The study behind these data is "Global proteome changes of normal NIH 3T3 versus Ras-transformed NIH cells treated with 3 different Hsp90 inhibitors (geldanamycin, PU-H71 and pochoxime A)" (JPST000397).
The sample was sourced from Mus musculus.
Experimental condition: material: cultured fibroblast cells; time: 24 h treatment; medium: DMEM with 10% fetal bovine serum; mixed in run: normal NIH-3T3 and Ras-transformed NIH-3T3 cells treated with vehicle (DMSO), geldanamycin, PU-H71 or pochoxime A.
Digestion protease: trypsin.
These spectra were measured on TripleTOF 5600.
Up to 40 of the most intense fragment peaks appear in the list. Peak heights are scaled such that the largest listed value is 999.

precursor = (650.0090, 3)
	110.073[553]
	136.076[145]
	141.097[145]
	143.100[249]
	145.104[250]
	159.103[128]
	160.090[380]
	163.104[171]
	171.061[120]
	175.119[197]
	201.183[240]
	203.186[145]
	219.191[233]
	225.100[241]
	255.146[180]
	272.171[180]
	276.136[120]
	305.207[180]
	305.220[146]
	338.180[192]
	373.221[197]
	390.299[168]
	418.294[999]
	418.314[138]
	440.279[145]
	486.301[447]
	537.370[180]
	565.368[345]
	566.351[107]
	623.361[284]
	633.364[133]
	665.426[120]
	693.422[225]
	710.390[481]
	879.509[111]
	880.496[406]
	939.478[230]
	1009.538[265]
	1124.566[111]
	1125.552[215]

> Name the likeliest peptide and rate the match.
(itraq8)-IFQMDEGLSHITPR, probability 99%

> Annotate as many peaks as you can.
110.07 = imm H | 175.12 = y1 | 255.15 = y2-NH3 | 272.17 = y2 | 276.14 = internal FQ | 338.18 = internal LSH | 373.22 = y3 | 390.30 = a1 | 418.29 = b1 | 486.30 = y4 | 537.37 = a2 | 565.37 = b2 | 623.36 = y5 | 665.43 = a3 | 693.42 = b3 | 710.39 = y6 | 880.50 = y8 | 939.48 = b5 | 1009.54 = y9 | 1124.57 = y10 | 1125.55 = b7

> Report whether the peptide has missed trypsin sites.
No.

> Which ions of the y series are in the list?
y1, y2, y3, y4, y5, y6, y8, y9 and y10.